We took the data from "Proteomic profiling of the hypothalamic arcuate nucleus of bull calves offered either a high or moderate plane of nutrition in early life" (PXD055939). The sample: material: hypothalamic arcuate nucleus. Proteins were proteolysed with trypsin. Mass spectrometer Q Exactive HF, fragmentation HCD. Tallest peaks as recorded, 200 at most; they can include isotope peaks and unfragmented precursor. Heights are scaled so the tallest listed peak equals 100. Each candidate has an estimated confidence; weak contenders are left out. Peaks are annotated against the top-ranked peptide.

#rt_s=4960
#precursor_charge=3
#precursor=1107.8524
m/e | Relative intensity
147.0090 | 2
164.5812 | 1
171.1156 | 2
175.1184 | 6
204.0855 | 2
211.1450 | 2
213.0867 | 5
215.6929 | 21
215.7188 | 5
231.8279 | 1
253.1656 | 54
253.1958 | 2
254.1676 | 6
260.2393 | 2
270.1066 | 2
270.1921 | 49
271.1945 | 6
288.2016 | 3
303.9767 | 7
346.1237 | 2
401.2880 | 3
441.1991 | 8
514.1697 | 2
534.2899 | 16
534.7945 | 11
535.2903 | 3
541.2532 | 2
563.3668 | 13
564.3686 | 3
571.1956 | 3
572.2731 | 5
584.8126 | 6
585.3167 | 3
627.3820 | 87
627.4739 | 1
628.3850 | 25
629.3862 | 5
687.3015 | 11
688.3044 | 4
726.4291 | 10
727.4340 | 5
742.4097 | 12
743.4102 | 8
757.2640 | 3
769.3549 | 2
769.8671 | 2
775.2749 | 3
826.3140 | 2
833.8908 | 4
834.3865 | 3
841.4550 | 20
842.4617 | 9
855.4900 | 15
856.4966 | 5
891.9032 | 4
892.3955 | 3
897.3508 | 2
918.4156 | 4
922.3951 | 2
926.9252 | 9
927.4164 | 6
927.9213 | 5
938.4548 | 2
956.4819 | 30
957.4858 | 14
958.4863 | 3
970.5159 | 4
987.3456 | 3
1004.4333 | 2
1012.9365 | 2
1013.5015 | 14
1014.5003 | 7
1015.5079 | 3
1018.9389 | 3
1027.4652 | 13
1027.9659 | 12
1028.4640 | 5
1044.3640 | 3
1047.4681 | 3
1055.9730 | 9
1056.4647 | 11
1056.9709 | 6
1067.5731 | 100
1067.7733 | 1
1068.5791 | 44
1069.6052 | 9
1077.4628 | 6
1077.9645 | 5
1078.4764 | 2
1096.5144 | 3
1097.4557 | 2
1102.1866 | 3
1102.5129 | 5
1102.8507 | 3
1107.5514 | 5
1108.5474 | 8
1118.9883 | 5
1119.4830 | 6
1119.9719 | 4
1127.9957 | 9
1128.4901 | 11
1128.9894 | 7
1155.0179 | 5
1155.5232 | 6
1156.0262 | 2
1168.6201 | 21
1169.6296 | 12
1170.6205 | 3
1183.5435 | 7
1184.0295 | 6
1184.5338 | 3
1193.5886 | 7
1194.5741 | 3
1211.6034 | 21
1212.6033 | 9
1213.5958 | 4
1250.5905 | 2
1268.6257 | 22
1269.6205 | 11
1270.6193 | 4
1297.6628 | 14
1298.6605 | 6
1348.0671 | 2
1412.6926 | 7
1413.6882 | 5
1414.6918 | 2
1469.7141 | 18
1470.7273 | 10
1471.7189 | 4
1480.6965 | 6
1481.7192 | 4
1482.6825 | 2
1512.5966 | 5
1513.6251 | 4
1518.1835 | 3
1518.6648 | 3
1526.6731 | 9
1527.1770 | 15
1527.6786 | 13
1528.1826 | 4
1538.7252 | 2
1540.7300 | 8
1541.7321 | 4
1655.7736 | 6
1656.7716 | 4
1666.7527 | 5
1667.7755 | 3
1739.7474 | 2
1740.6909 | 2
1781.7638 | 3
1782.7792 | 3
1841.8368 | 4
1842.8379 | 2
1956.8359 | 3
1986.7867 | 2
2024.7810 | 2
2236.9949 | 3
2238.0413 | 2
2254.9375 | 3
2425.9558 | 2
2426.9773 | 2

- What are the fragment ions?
  175.1184 y1, 288.2016 y2, 401.2880 y3, 627.3820 y5, 742.4097 y6, 855.4900 y7, 970.5159 y8, 1067.5731 y9, 534.2899 y9^2, 1168.6201 y10, 584.8126 y10^2, 1297.6628 y11, 1412.6926 y12, 1469.7141 y13, 1540.7300 y14, 1655.7736 y15, 1841.8368 y17, 1956.8359 y18, 1027.4652 y19^2, 1055.9730 y20^2, 1155.0179 y22^2, 1183.5435 y23^2, 1526.6731 y29^2, 270.1921 b2, 563.3668 b5, 726.4291 b6, 841.4550 b7, 956.4819 b8, 1013.5015 b9, 1211.6034 b11, 1268.6257 b12, 1480.6965 b14, 769.3549 b15^2, 1666.7527 b16, 833.8908 b16^2, 926.9252 b18^2, 1012.9365 b20^2, 1077.4628 b21^2, 2254.9375 b22, 1127.9957 b22^2, 1348.0671 b26^2, 1018.9389 y19-NH3^2, 1047.4681 y20-NH3^2, 1518.1835 y29-NH3^2, 253.1656 b2-NH3, 1193.5886 b11-H2O, 1194.5741 b11-NH3, 918.4156 b18-NH3^2, 1004.4333 b20-NH3^2, 2236.9949 b22-H2O, 1118.9883 b22-H2O^2, 1102.1866 precursor-NH3^3, 213.0867 internal PD, 270.1066 internal DGP, 346.1237 internal DET, 441.1991 internal PDLD, 572.2731 internal PPVYD, 687.3015 internal PPVYDD, 254.1676 b2-NH3 iso1, 271.1945 b2 iso1, 534.7945 y9^2 iso1, 564.3686 b5 iso1, 585.3167 y10^2 iso1, 628.3850 y5 iso1, 629.3862 y5 iso2, 688.3044 internal PPVYDD iso1, 727.4340 b6 iso1, 743.4102 y6 iso1, 834.3865 b16^2 iso1, 842.4617 b7 iso1, 856.4966 y7 iso1, 957.4858 b8 iso1, 958.4863 b8 iso2, 1014.5003 b9 iso1, 1015.5079 b9 iso2, 1027.9659 y19^2 iso1, 1028.4640 y19^2 iso2, 1068.5791 y9 iso1, 1077.9645 b21^2 iso1, 1102.5129 precursor-NH3^3 iso1, 1102.8507 precursor-NH3^3 iso2, 1119.4830 b22-H2O^2 iso1, 1128.4901 b22^2 iso1, 1128.9894 b22^2 iso2, 1155.5232 y22^2 iso1, 1156.0262 y22^2 iso2, 1169.6296 y10 iso1, 1212.6033 b11 iso1, 1269.6205 b12 iso1, 1270.6193 b12 iso2, 1298.6605 y11 iso1, 1413.6882 y12 iso1, 1414.6918 y12 iso2, 1470.7273 y13 iso1, 1471.7189 y13 iso2, 1527.1770 y29^2 iso1, 1527.6786 y29^2 iso2, 1528.1826 y29^2 iso3, 1541.7321 y14 iso1, 1656.7716 y15 iso1, 1842.8379 y17 iso1

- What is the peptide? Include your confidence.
    LRPPVYDDGPTGPDGEDAGDETPDLDPELLR, 99%

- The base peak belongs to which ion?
  The peak at m/z 1067.5731 comes from y9, that is, the last 9 residues (PDLDPELLR), charge 1+.